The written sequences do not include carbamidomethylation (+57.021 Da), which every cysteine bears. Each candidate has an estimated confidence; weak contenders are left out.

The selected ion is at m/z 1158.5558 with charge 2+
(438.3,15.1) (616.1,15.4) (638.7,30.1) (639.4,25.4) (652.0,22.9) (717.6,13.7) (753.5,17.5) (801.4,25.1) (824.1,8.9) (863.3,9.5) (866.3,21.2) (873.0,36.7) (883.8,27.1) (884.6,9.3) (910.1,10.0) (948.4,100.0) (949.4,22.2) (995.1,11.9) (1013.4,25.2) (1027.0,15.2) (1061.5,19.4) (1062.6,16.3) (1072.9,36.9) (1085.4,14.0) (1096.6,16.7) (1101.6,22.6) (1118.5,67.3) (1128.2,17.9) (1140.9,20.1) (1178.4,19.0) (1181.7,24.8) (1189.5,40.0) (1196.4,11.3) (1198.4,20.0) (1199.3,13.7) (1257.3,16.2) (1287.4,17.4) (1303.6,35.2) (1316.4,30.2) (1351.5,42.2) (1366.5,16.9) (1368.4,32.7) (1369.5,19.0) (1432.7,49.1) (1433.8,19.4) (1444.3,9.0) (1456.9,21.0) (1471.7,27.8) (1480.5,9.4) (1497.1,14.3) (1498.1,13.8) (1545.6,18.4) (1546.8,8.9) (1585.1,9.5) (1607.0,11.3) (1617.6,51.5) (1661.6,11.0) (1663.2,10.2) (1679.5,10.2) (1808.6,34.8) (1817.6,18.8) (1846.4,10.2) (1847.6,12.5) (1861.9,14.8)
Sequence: N[Deamidated]GPSLTEALENAGIFYEAQYK (55%); else something else (45%)
Peak labels:
438.3 y3 +QYK
801.4 y6 +YEA
948.4 y7 +F
1061.5 y8 +I
1118.5 y9 +G
1189.5 y10 +A
1303.6 y11 +N
1432.7 y12 +E
1545.6 y13 +L
1072.9 y19^2
1013.4 b10
1198.4 b12 +NA
1368.4 b14 +GI
753.5 b8-H2O
866.3 b9-H2O
1861.9 b18-NH3
949.4 y7 iso1
1062.6 y8 iso1
1199.3 b12 iso1
1369.5 b14 iso1
1433.8 y12 iso1
1546.8 y13 iso1

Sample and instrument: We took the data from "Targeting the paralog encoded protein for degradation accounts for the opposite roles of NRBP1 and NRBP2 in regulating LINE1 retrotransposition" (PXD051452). The sample originates from Homo sapiens. Recorded for this sample: strain: MCF-7; material: cells; extract: immunoprecipitate, in-gel trypsin digest. Cleaved with trypsin. Fragment masses are of low resolution, good to about 0.5 m/z.